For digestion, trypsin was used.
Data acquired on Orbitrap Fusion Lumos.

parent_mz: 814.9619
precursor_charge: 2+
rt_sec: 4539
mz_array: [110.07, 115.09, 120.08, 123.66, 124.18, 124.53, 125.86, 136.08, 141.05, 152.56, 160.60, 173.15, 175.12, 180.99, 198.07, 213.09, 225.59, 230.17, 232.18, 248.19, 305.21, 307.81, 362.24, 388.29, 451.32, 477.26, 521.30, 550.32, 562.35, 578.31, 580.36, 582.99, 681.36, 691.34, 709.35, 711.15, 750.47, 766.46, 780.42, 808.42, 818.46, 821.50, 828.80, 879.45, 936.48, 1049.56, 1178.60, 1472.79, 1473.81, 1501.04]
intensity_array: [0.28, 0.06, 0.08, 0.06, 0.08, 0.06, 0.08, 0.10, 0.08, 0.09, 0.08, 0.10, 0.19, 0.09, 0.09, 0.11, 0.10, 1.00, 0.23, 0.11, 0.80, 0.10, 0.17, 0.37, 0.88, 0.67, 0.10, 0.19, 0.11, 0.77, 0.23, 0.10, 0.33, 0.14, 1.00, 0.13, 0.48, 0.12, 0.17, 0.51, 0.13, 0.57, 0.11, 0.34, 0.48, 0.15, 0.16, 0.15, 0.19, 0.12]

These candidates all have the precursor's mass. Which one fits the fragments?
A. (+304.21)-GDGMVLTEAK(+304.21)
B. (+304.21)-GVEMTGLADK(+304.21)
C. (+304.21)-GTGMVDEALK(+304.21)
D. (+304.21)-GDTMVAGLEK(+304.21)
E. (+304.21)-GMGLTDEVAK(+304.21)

Pick D, (+304.21)-GDTMVAGLEK(+304.21).

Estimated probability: 99%
Annotation: 451.32 y(1); 580.36 y(2); 750.47 y(4); 821.50 y(5); 362.24 b(1); 477.26 b(2); 578.31 b(3); 709.35 b(4); 808.42 b(5); 879.45 b(6); 936.48 b(7); 1049.56 b(8); 1178.60 b(9); 562.35 y(2)-H2O; 691.34 b(4)-H2O; 550.32 a(3); 681.36 a(4); 780.42 a(5); 305.21 cleaved tag